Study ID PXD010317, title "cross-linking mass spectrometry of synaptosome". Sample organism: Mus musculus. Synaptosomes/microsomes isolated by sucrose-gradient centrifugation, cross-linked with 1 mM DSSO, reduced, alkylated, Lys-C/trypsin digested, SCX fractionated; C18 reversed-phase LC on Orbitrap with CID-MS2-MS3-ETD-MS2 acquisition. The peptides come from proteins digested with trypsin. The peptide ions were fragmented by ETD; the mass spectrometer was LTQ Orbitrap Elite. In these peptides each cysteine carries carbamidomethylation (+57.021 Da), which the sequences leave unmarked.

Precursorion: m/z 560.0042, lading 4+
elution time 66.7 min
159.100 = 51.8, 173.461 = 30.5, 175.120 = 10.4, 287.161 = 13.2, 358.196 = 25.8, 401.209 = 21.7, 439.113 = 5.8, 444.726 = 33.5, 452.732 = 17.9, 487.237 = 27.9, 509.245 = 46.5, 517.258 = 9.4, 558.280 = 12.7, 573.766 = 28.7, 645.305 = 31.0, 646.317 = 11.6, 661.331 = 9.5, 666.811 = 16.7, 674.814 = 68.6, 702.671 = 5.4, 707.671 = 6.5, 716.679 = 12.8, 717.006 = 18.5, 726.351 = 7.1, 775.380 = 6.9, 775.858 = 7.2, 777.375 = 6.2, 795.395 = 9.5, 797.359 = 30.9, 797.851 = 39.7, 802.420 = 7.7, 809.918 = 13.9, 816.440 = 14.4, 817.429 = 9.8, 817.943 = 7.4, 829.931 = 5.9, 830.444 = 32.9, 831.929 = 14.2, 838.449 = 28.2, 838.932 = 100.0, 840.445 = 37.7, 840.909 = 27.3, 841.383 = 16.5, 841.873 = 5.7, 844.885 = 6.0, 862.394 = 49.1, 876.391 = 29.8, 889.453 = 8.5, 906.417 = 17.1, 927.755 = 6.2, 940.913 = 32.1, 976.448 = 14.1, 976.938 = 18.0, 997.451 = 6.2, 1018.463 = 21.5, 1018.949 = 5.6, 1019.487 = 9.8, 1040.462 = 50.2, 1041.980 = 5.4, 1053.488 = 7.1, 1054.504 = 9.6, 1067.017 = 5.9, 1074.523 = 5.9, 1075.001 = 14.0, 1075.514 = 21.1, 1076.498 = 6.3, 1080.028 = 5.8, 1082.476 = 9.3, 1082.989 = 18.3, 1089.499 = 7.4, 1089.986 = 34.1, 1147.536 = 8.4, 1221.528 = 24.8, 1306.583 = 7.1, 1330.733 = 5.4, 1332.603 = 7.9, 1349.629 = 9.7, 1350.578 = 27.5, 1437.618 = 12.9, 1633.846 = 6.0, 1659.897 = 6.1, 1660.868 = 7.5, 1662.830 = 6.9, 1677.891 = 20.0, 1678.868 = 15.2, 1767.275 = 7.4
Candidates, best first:
#1 DLTNCREWEESRSAEAQR	99%
PTMs: only the fixed ones
Calculated mass: 2235.9927 Da
Matched intensity: 41%
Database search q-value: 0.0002
Taxon: Mus musculus
Measured neutral mass: 2235.988 Da
Residues the ladder does not order: L2-R6
Identified fragments: 175.12 -> y1, 661.33 -> y6, 817.43 -> y7, 159.10 -> z1, 287.16 -> z2, 358.20 -> z3, 487.24 -> z4, 558.28 -> z5, 645.31 -> z6, 401.21 -> z7++, 444.73 -> z8++, 509.25 -> z9++, 573.77 -> z10++, 1332.60 -> z11, 666.81 -> z11++, 1053.49 -> z17++, 777.38 -> c6, 906.42 -> c7, 1221.53 -> c9, 1350.58 -> c10, 1437.62 -> c11, 797.36 -> c12++, 876.39 -> c14++, 940.91 -> c15++, 976.45 -> c16++, 1040.46 -> c17++, 646.32 -> z6+H, 802.42 -> z7+H, 889.45 -> z8+H, 1147.54 -> z10+H